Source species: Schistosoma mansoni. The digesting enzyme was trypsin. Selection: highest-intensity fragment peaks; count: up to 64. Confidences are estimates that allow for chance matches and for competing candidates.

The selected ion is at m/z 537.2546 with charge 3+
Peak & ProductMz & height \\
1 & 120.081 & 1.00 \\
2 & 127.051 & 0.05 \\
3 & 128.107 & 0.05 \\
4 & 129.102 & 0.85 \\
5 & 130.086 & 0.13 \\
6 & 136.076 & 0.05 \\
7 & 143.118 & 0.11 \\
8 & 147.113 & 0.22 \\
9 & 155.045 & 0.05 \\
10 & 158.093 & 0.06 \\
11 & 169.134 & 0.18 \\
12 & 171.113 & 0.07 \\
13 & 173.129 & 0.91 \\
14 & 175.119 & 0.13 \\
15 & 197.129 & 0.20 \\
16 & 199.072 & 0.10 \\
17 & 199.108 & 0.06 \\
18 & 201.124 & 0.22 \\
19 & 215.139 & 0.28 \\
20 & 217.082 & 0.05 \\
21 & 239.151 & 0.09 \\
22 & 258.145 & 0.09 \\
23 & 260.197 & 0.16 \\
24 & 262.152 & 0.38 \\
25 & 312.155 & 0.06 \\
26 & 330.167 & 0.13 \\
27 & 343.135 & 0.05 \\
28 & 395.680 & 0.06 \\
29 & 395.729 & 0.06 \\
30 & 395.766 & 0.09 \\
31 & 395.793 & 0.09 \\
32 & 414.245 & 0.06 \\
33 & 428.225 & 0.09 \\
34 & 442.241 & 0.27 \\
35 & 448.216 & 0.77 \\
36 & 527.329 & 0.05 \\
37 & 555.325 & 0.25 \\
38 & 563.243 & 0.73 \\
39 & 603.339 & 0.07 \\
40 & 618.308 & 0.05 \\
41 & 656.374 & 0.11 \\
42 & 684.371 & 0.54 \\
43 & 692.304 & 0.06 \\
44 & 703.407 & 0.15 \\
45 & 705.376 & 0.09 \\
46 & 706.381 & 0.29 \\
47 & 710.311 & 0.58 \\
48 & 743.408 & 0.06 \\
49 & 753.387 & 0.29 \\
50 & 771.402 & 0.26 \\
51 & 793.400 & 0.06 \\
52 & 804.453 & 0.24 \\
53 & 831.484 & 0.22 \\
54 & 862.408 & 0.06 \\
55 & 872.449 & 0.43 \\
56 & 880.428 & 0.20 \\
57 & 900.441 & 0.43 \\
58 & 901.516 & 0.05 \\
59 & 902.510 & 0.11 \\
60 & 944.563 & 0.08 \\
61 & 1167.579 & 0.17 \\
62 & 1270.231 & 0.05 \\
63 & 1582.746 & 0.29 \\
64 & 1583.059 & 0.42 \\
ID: [Carbamidomethyl]-VRELESEFDGESR, 0.45; alternatively VRE[Carbamidomethyl]LESEFDGESR, 0.20
Precursor neutral mass: 1608.742 Da
Peak annotations for the first candidate:
120.081  Imm-F
129.102  a1
158.093  y1-NH3
175.119  y1
199.072  int. ES-H2O
217.082  int. ES
262.152  y2
312.155  int. LES-H2O
330.167  int. LES
414.245  a3
442.241  b3
448.216  y4
527.329  a4
555.325  b4
563.243  y5
656.374  a5
684.371  b5
692.304  y6-H2O
710.311  y6
743.408  a6
753.387  b6-H2O
771.402  b6
872.449  a7
900.441  b7